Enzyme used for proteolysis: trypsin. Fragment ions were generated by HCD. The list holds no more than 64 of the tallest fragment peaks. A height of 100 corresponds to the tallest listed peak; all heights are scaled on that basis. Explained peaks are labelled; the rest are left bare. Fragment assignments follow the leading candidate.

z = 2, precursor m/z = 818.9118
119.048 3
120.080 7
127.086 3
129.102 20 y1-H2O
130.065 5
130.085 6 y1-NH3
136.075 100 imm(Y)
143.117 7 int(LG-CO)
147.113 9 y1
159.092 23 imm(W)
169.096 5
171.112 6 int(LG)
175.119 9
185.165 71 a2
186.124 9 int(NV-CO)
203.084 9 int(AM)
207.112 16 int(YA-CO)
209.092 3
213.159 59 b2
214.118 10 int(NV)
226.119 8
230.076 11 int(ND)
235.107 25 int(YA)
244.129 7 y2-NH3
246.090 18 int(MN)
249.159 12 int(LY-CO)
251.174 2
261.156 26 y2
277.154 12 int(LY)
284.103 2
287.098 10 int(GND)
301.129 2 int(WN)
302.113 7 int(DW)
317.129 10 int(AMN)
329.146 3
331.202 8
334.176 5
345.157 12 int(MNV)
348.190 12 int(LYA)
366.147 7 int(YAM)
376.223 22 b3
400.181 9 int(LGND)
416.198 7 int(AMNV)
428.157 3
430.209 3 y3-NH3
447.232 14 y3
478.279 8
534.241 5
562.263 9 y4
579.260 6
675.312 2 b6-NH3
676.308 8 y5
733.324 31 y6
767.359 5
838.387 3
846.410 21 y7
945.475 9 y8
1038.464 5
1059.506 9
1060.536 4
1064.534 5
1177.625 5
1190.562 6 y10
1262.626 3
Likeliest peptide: VLYAMNVLGNDWNK (confident)
Modifications: none
Molecular formula: C74H113N19O21S
Share of listed intensity explained: 84%
Stretches of unproven order: V1-L2, M5-N6